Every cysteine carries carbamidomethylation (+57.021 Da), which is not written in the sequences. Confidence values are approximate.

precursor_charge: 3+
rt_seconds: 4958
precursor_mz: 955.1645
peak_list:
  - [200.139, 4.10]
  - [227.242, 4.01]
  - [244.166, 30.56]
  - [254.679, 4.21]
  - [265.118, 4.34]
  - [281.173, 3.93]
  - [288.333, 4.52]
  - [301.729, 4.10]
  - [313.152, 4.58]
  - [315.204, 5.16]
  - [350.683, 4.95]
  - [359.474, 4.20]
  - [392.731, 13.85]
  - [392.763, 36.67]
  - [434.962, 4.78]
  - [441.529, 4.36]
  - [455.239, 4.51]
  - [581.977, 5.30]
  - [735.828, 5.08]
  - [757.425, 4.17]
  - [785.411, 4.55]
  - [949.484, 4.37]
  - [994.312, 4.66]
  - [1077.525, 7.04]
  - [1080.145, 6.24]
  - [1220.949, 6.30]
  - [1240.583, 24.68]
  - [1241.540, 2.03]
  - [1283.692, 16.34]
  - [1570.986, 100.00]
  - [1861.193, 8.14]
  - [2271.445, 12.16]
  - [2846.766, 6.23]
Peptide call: KTDLWLGIDALGLNIYEYDNQLAPK 90%
Chemical formula: C132H203N31O40 | Share of listed intensity explained: 27% | From protein: Putative merlin/moesin/ezrin/radixin (G4VND1) | Protein positions: 212-236 | Organism: Schistosoma mansoni | Order taken from the database: K1-L6, G7-G12, L13-I15, E17-Y18, D19-L22, P24-K25
Peak assignments:
m/z 244.166: y2
m/z 315.204: y3
m/z 757.425: b6
m/z 785.411: y7
m/z 949.484: p-NH3+++
m/z 1077.525: y9
m/z 1240.583: y10
m/z 1283.692: b12

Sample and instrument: Biological source: Schistosoma mansoni. Recorded for this sample: material: esophageal fragment; time: adult, 45 days after mouse infection. Digestion of the proteins employed trypsin.